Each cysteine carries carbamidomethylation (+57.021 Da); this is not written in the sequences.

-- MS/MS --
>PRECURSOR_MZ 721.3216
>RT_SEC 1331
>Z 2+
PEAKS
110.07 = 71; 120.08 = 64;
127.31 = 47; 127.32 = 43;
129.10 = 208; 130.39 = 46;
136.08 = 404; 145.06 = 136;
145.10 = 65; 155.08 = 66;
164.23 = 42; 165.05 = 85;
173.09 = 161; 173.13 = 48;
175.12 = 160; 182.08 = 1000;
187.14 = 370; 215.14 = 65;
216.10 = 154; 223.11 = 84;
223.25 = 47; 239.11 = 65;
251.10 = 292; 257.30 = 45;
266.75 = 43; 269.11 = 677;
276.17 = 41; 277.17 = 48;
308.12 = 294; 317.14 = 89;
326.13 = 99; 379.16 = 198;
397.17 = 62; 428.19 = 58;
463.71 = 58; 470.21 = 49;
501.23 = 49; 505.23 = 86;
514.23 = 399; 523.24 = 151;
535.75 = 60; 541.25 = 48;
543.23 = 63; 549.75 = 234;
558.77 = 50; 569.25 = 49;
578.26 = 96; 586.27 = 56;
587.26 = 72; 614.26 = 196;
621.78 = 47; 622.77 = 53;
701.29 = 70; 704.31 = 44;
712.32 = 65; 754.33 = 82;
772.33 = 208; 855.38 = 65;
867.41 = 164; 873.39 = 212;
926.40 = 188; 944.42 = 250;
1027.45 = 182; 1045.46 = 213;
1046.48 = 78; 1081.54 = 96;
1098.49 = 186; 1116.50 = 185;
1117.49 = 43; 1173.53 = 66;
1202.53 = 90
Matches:
* GGGFSHASATATAGSY (prob. 0.99)
PTMs: none
Chemical formula: C61H88N18O23
Share of listed intensity explained: 75%
Peptide ends: one end was not made by the enzyme
Residues the ladder does not order: G1-H6
Fragment assignments: 110.07 = Imm-H | 120.08 = Imm-F | 136.08 = Imm-Y | 145.06 = GS internal | 145.10 = AT-CO internal | 155.08 = AT-H2O internal | 173.09 = AT internal | 182.08 = y1 | 216.10 = AGS internal | 251.10 = y2-H2O | 269.11 = y2 | 308.12 = y3-H2O | 317.14 = TAGS internal | 326.13 = y3 | 379.16 = y4-H2O | 397.17 = y4 | 428.19 = b10-H2O++ | 463.71 = b11-H2O++ | 514.23 = b12-H2O++ | 523.24 = b12++ | 543.23 = b6 | 549.75 = b13-H2O++ | 558.77 = b13++ | 569.25 = y6 | 578.26 = b14-H2O++ | 587.26 = b14++ | 614.26 = b7 | 621.78 = b15-H2O++ | 701.29 = b8 | 712.32 = precursor-H2O++ | 754.33 = b9-H2O | 772.33 = b9 | 855.38 = b10-H2O | 873.39 = b10 | 926.40 = b11-H2O | 944.42 = b11 | 1027.45 = b12-H2O | 1045.46 = b12 | 1098.49 = b13-H2O | 1116.50 = b13 | 1173.53 = b14

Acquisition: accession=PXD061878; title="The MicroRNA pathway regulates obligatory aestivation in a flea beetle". Sample origin: Psylliodes chrysocephalus. The sample: material: whole body, adult females (pool of 4). Protein cleavage by trypsin. The fragmentation method was HCD, and the measurements were made on Q Exactive.